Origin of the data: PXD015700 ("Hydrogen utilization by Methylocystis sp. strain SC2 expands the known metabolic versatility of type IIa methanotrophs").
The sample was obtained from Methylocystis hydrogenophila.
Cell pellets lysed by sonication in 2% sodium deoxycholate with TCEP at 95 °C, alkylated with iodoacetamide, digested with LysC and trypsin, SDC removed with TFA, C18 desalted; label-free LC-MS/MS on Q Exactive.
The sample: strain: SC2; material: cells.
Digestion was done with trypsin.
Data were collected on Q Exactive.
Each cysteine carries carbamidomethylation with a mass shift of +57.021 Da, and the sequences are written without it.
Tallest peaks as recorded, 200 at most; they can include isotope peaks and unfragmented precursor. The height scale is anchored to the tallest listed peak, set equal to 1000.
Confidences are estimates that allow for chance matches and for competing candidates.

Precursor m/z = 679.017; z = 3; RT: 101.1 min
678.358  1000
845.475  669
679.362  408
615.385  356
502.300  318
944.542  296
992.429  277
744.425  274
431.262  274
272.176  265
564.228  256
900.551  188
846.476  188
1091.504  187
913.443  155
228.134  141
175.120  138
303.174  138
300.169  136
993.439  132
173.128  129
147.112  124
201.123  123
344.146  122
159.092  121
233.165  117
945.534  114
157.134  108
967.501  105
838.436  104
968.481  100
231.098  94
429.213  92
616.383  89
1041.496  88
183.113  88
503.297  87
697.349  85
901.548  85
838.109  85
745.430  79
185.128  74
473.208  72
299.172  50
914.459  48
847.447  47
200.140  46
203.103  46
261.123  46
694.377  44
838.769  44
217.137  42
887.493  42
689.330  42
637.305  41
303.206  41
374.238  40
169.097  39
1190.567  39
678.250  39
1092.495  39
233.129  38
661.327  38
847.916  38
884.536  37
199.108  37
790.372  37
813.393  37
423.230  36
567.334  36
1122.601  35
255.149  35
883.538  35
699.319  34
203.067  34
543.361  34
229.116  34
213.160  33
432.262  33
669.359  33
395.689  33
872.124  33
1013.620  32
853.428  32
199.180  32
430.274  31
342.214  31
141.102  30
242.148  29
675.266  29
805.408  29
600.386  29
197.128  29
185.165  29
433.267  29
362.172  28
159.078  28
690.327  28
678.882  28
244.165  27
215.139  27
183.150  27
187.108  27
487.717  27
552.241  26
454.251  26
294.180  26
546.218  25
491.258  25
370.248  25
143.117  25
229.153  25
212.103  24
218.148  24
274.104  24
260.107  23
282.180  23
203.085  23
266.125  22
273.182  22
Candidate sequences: {"WIEPYTSDVVTELAGAGVK": "near certain"}
Modifications: none; Elemental formula: C93H143N21O30; Theoretical neutral mass: 2034.0310 Da; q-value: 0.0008; Protein match: Ferrochelatase (hemH, A0ABX6EKG7); Order not shown by the fragments: W1-I2, P4-Y5, S7-D8, G17-V18
Annotation: 147.112 y1; 157.134 LA-CO internal; 159.092 Imm-W; 173.128 VT-CO internal; 183.113 VT-H2O internal; 185.128 LA internal; 201.123 VT internal; 203.067 SD internal; 203.103 TE-CO internal; 228.134 AGV internal; 229.153 y2-NH3; 231.098 TE internal; 233.129 PY-CO internal; 242.148 LAG internal; 261.123 PY internal; 272.176 a2; 273.182 a2 iso1; 300.169 b2; 303.206 y3; 362.172 PYT internal; 374.238 y4; 429.213 b3; 431.262 y5; 432.262 y5 iso1; 502.300 y6; 564.228 PYTSD internal; 615.385 y7; 616.383 y7 iso1; 689.330 b5; 744.425 y8; 745.430 y8 iso1; 790.372 b6; 845.475 y9; 846.476 y9 iso1; 944.542 y10; 992.429 b8; 993.439 b8 iso1; 1091.504 b9; 1190.567 b10